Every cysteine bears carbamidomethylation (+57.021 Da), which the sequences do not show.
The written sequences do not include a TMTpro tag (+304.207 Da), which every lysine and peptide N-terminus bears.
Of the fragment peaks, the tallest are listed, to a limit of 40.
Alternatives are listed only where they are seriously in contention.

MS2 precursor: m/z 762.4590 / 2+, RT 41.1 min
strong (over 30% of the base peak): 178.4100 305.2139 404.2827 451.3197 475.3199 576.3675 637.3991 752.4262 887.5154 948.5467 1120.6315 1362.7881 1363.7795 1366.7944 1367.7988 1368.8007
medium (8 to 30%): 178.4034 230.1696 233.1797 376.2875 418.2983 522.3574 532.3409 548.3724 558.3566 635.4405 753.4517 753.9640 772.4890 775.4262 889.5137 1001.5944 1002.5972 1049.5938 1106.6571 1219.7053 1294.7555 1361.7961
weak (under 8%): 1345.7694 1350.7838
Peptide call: VATPVDWK
Probability correct: 99%
Modified residues: only the fixed ones
Explained intensity: 56%
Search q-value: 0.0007
From protein: Peroxiredoxin-6 (PRDX6, P30041)
Species: Homo sapiens
Neutral mass: 1522.903 Da
Residues the ladder does not order: P4-V5
Peak annotations: 305.2139 = tag ion, 376.2875 = a1, 404.2827 = b1, 451.3197 = y1, 475.3199 = b2, 548.3724 = a3, 558.3566 = b3-H2O, 576.3675 = b3, 637.3991 = y2, 752.4262 = y3, 753.4517 = precursor-H2O 2+, 772.4890 = b5, 887.5154 = b6, 948.5467 = y5, 1049.5938 = y6, 1120.6315 = y7

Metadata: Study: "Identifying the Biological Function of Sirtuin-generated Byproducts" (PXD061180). The sample under study is from Homo sapiens. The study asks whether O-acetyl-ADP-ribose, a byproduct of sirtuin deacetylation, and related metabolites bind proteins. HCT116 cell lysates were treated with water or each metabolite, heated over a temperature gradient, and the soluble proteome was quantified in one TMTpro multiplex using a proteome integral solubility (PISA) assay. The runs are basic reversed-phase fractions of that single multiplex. The sample: strain: HCT116; material: cell lysate; extract: soluble fraction after 48-58 °C heat gradient; multiplexed treatments: water control, O-acetyl-ADP-ribose, ADP-ribose, nicotinamide, NAD, AMP (1 mM each). The protein sample was treated with trypsin for digestion. Fragmentation: HCD; instrument: Orbitrap Fusion Lumos.